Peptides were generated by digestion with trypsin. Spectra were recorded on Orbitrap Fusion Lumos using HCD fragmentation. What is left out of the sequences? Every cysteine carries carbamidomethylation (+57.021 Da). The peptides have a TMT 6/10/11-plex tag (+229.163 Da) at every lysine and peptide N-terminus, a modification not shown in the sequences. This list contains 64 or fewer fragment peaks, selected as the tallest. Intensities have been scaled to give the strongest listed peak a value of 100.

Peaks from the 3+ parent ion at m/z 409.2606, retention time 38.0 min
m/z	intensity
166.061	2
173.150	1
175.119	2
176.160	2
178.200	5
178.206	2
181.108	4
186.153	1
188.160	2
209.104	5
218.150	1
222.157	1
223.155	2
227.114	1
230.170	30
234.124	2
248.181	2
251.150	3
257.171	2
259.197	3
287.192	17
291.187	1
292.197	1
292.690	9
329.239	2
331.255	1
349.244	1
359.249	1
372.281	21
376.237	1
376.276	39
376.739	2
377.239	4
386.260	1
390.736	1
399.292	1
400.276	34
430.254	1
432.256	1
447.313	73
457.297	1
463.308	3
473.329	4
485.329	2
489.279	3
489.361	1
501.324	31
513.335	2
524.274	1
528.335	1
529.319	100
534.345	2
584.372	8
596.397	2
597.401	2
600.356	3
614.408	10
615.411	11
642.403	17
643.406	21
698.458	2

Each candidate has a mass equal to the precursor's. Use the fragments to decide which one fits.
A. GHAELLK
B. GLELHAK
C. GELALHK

Answer: B (GLELHAK). Matching the b and y ions to the spectrum gives 3 for A, 8 for B and 6 for C.

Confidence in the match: very strong
Identified fragments: b3 at 529.319 | y2 at 447.313 | y1 at 376.276 | b2 at 400.276 | a3 at 501.324 | intact tag at 230.170 | a2 at 372.281 | b4 at 642.403 | b1 at 287.192 | a4 at 614.408 | y3^2+ at 292.690 | y3 at 584.372 | internal HA at 209.104 | internal HA-CO at 181.108 | internal LH at 251.150 | a1 at 259.197 | internal LH-CO at 223.155 | y1-NH3 at 359.249